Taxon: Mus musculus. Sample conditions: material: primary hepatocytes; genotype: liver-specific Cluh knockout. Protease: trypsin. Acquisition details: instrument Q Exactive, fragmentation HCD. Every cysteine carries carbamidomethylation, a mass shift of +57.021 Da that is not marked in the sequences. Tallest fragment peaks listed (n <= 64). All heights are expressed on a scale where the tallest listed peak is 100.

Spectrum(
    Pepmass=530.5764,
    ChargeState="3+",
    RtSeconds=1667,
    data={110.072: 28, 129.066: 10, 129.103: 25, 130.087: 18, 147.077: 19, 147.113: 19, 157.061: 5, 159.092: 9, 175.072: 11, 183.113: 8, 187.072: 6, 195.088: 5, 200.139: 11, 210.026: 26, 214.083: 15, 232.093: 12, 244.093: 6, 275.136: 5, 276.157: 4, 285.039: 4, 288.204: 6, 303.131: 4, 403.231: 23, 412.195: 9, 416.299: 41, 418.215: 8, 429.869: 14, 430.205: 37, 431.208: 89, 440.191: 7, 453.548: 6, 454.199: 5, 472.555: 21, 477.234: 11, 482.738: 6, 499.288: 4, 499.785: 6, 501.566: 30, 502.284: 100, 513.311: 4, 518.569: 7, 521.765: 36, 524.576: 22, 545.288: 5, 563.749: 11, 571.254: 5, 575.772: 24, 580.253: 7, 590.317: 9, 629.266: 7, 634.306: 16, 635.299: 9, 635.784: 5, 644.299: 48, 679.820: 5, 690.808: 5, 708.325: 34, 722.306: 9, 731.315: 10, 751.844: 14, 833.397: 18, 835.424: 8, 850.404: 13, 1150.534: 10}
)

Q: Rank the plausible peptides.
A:
- SSGAHGEEGSARMWK: 99%

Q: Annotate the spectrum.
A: 147.113 (y1), 835.424 (y7), 418.215 (y7 2+), 482.738 (y8 2+), 1150.534 (y10), 575.772 (y10 2+), 644.299 (y11 2+), 679.820 (y12 2+), 453.548 (y12 3+), 708.325 (y13 2+), 472.555 (y13 3+), 751.844 (y14 2+), 501.566 (y14 3+), 175.072 (b2), 232.093 (b3), 303.131 (b4), 440.191 (b5), 563.749 (b12 2+), 629.266 (b13 2+), 722.306 (b14 2+), 129.103 (y1-H2O), 130.087 (y1-NH3), 635.299 (y11-H2O 2+), 635.784 (y11-NH3 2+), 157.061 (b2-H2O), 214.083 (b3-H2O), 147.077 (a2), 275.136 (a4), 412.195 (a5), 524.576 (p-H2O 3+), 110.072 (immonium H), 159.092 (immonium W)